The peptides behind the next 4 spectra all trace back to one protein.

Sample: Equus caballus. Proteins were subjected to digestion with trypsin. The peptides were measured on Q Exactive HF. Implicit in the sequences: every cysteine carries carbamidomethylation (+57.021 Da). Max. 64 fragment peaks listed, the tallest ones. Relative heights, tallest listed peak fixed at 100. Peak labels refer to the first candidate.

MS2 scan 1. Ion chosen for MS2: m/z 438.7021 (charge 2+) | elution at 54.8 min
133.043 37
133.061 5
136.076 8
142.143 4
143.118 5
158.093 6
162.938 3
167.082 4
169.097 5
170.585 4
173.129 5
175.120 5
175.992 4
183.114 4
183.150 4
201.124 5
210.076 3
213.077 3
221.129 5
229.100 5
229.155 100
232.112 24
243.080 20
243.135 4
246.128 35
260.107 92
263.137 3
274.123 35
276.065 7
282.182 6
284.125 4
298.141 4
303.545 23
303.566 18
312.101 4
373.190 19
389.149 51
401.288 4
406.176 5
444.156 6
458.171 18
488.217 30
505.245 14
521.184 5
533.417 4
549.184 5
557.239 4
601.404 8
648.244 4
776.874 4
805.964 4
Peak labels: y2 +PL = 229.155 | b2 +VC = 260.107 | b3 +L = 373.190 | b4 +D = 488.217 | b5 +C = 648.244 | a2 = 232.112 | internal CLD = 389.149 | internal CLDC = 549.184 | immonium C(cam) = 133.043
Possible sequences:
- VCLDCPL (85%)

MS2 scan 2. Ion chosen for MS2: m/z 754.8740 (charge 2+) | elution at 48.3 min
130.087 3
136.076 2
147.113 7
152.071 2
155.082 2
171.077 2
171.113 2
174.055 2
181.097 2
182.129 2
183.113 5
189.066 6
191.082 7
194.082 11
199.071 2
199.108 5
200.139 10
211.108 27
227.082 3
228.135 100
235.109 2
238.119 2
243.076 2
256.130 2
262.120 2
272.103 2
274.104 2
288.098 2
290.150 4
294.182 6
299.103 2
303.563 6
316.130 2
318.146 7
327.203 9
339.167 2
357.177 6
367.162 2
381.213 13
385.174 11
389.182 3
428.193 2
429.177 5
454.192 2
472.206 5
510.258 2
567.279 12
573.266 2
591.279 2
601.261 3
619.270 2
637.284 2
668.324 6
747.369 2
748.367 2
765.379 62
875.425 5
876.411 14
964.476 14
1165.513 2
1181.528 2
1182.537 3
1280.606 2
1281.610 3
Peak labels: y1 +K = 147.113 | y2 +F = 294.182 | y3 +S = 381.213 | y4 +E = 510.258 | y5 +G = 567.279 | y6 +T = 668.324 | y7 +P = 765.379 | y9 +AQ = 964.476 | y10 +W[+31.9898] = 1182.537 | y11 +V = 1281.610 | b2 +VQ = 228.135 | b3 +V = 327.203 | y1-NH3 = 130.087 | y7-H2O = 747.369 | y8-H2O = 875.425 | y8-NH3 = 876.411 | y10-NH3 = 1165.513 | b2-NH3 = 211.108 | a2 = 200.139 | internal PT-CO = 171.113 | internal PT-H2O = 181.097 | internal PT = 199.108 | internal SF = 235.109 | internal PTG-H2O = 238.119 | internal PTG = 256.130 | internal GES = 274.104 | internal VW[+31.9898]-CO = 290.150 | internal VW[+31.9898] = 318.146 | internal PTGE = 385.174 | internal VW[+31.9898]A = 389.182 | internal PTGES = 472.206 | internal PTGESF = 619.270
Possible sequences:
- VQVW[+31.9898]AQPTGESFK (90%)

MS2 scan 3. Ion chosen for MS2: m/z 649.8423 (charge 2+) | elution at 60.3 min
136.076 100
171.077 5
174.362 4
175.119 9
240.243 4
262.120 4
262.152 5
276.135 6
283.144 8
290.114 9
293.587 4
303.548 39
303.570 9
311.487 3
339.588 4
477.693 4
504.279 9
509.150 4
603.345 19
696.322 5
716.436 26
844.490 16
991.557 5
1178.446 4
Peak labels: y1 +R = 175.119 | y2 +S = 262.152 | y4 +EI = 504.279 | y5 +V = 603.345 | y6 +L = 716.436 | y7 +Q = 844.490 | y8 +F = 991.557 | b3-H2O = 290.114 | internal FQ = 276.135 | immonium Y = 136.076
Possible sequences:
- GSYFQLVEISR (99%)

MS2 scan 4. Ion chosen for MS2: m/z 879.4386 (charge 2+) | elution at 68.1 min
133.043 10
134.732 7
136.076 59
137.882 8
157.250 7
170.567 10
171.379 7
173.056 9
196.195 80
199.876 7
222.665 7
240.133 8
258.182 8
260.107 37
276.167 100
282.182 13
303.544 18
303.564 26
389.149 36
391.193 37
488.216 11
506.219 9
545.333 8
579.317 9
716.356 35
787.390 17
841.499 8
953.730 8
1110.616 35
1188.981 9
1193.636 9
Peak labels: y2 +TR = 276.167 | y3 +D = 391.193 | y4 +N[+0.9840] = 506.219 | y6 +PL = 716.356 | y7 +A = 787.390 | y10 +PLL = 1110.616 | b2 +VC = 260.107 | b4 +LD = 488.216 | internal LAP = 282.182 | internal CLD = 389.149 | immonium C(cam) = 133.043
Possible sequences:
- VCLDCPLLAPLN[+0.9840]DTR (99%)

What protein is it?
Alpha-2-HS-glycoprotein (AHSG, A0A5F5Q0V8).

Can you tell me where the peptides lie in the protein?
VQVWAQPTGESFK (66-78), VCLDCPL (144-150), VCLDCPLLAPLNDTR (144-158), GSYFQLVEISR (176-186).

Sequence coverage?
11% coverage, from 39 of 363 residues.